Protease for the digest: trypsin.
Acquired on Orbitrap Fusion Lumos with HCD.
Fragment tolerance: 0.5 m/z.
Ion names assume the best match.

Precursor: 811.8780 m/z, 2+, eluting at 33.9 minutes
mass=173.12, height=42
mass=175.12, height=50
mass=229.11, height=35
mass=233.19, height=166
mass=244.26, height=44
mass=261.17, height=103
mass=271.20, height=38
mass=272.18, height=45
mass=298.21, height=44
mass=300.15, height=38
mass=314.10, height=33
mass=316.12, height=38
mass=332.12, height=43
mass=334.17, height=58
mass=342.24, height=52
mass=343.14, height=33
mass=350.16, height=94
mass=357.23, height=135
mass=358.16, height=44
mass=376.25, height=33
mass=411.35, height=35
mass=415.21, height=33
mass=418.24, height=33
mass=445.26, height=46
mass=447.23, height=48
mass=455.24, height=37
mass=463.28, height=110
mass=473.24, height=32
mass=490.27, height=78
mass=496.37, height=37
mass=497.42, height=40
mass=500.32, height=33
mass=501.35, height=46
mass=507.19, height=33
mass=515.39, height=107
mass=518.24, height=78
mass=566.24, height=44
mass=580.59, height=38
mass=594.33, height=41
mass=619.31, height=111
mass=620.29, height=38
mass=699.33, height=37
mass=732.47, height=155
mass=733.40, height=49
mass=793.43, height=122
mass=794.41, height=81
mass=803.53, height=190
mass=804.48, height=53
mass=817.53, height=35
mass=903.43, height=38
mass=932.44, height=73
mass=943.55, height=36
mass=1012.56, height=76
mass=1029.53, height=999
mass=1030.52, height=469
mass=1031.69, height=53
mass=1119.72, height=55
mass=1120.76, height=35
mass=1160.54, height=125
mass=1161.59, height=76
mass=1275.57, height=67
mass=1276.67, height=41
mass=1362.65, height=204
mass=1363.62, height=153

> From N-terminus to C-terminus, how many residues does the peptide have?
A total of 14 residues.

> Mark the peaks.
y1+ (175.12), a2+ (233.19), b2+ (261.17), y2-H2O+ (271.20), y2-NH3+ (272.18), y3+ (376.25), b4-H2O+ (445.26), b4+ (463.28), y4-NH3+ (473.24), y4+ (490.27), y9++ (515.39), a5+ (566.24), b5+ (594.33), y5+ (619.31), y5+ iso1 (620.29), y6+ (732.47), y6+ iso1 (733.40), y8+ (932.44), y9-NH3+ (1012.56), y9+ (1029.53), y9+ iso1 (1030.52), y10+ (1160.54), y10+ iso1 (1161.59), y11+ (1275.57), y11+ iso1 (1276.67), y12+ (1362.65), y12+ iso1 (1363.62)

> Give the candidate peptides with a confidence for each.
LFSDMPEAIENSNR
Match confidence: high, 99%

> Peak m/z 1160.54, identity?
What appears at m/z 1160.54 is y10+, namely the last 10 residues (MPEAIENSNR), charge 1+.